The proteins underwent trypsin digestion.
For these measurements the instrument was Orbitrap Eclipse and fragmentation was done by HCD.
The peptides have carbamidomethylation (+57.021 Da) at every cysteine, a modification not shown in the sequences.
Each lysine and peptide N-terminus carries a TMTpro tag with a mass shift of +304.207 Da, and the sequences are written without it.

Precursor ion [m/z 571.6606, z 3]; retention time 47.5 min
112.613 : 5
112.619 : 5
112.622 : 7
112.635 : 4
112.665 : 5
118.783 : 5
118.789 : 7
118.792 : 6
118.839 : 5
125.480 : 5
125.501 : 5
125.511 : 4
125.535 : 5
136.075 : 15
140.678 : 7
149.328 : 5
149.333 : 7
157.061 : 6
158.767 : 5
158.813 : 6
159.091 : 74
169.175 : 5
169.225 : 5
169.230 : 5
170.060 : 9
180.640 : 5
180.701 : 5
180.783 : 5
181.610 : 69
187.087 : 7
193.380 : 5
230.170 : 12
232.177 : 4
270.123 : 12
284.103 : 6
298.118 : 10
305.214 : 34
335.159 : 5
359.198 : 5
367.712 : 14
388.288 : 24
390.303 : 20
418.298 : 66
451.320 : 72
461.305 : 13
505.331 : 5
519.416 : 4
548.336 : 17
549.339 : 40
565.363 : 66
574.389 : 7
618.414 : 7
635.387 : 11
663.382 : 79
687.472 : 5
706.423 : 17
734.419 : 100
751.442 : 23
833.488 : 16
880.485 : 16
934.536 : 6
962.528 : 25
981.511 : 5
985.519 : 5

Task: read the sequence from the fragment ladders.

The precursor ion at m/z 571.6606 carries charge 3+, so its neutral mass is 1711.960 Da.

y series read C-terminus first; origin at water plus a proton (19.018):
y1 451.320: +432.302 = K(+304.21)
y2 565.363: +114.043 = N
y3 751.442: +186.079 = W
y4 880.485: +129.043 = E
The last y ion falls 832.48 short of MH+, which corresponds to a gap of unknown composition

b series from the N-terminal end, starting value H+ (1.007):
b1 418.298: +417.291 = L/I with the terminal +304.21
b2 549.339: +131.041 = M
b3 663.382: +114.043 = N
b4 734.419: +71.037 = A
b5 833.488: +99.069 = V
b6 962.528: +129.040 = E
Whole peptide (MH+, less water) minus the last b ion: 732.43 = a gap of unknown composition

The matched peptide reads IMNAVEWNK and has a calculated mass of 1711.958 Da. The mass differences alone cannot distinguish L from I.

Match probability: 99%
Matched peaks: 159.091 = immonium W, 305.214 = tag ion, 367.712 = y3-NH3++, 390.303 = a1, 418.298 = b1, 451.320 = y1, 548.336 = y2-NH3, 549.339 = b2, 565.363 = y2, 635.387 = a3, 663.382 = b3, 706.423 = a4, 734.419 = b4, 751.442 = y3, 833.488 = b5, 880.485 = y4, 934.536 = a6, 962.528 = b6